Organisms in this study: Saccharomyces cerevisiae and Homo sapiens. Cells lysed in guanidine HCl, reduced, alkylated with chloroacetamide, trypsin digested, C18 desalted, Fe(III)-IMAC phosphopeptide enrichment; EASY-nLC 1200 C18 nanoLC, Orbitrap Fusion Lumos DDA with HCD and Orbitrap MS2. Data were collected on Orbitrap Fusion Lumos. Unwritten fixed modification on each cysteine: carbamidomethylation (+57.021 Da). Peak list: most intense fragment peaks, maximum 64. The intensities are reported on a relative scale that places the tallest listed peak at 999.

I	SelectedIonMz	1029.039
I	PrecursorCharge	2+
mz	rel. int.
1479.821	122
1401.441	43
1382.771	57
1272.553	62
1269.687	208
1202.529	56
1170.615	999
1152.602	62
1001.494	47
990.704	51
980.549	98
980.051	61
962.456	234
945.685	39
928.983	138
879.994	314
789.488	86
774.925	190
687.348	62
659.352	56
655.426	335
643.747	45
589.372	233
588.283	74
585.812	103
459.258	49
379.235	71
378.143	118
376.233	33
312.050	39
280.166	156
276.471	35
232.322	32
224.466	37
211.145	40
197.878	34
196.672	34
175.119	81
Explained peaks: nothing assigned
Putative peptide: not identified
Observed mass: 2056.063 Da